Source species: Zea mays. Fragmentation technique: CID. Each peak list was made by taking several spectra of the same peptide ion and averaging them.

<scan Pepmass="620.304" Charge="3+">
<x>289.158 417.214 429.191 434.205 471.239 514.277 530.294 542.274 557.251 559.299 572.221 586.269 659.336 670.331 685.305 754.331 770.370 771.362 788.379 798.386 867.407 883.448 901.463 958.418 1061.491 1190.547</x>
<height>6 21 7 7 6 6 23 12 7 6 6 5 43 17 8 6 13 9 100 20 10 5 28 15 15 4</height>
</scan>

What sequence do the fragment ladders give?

Neutral precursor mass: 1857.890 Da, from m/z 620.304 at charge 3+.

y ions read from the C-terminal end; the starting point is water plus a proton (19.018):
y2 289.158: +270.140 = a gap that could be N + R
y3 417.214: +128.056 = Q
y4 530.294: +113.080 = L/I
y5 659.336: +129.042 = E
y6 788.379: +129.043 = E
y7 901.463: +113.084 = L/I
y? 1061.491: +160.028 = a gap that could be C + G
Between the last y ion and the whole peptide (MH+): 797.41 = a gap, left open

b ladder, read from the N-terminal end, beginning with a proton (1.007):
b? 471.239: +470.232 = a gap, left open
b? 542.274: +71.035 = A
b? 670.331: +128.057 = Q
b? 798.386: +128.055 = Q
b? 958.418: +160.032 = a gap that could be C + G

Together the steps give (470.232 Da)AQQ(160.032 Da)LEELQ(270.140 Da), with each open stretch written as its mass. Each L may be isoleucine.

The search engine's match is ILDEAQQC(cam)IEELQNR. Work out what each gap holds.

470.232 Da is ILDE, whose residues add up to 470.238.
160.032 Da is C(cam), whose residues add up to 160.031.
270.140 Da is NR, whose residues add up to 270.144.
The whole peptide comes to 1857.889 Da, against 1857.890 measured.

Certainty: high
Assigned peaks: y_2 = 289.158, y_3 = 417.214, internal-LDEA = 429.191, b_4 = 471.239, a_5 = 514.277, y_4 = 530.294, b_5 = 542.274, y_9-H2O^2+ = 586.269, y_5 = 659.336, b_6 = 670.331, y_6-H2O = 770.370, y_6-H2O 13C = 771.362, y_6 = 788.379, b_7 = 798.386, y_7-H2O = 883.448, y_7 = 901.463, b_8 = 958.418, y_8 = 1061.491